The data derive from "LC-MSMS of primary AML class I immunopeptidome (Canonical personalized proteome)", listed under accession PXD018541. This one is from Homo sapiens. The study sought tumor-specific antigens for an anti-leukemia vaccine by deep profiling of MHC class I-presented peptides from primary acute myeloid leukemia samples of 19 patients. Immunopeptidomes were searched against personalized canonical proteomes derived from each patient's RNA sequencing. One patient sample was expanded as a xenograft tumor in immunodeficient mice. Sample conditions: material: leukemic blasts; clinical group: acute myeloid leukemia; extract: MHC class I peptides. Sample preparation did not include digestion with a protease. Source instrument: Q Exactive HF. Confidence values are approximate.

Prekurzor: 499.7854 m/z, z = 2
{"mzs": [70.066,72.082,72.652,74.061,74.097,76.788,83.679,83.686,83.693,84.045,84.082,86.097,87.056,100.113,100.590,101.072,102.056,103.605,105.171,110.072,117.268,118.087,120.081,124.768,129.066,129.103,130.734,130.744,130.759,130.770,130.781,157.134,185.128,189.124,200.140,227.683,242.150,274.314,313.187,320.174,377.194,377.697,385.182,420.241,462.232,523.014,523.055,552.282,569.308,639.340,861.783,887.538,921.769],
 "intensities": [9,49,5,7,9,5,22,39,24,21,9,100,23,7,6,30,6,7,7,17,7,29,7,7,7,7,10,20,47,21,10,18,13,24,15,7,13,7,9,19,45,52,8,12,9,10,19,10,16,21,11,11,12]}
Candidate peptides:
1) ALQQQLQAV (95%)
Modifications: none
Monoisotopic mass: 997.5556 Da
Explained intensity: 35%
Bonds covered: 5 of 8
Protein match: SWI/SNF-related matrix-associated actin-dependent regulator of chromatin subfamily E member 1-related (HMG20B, Q9P0W2)
Position in protein: 247-255
Order not shown by the fragments: A1-L2, L6-Q7
Interpreted peaks: 86.097 [immonium L/I] | 72.082 [immonium V] | 101.072 [immonium Q] | 118.087 [y1] | 189.124 [y2] | 84.045 [immonium Q-NH3] | 157.134 [a2] | 569.308 [b5] | 185.128 [b2] | 552.282 [b5-NH3] | 313.187 [b3] | 385.182 [internal QQQ]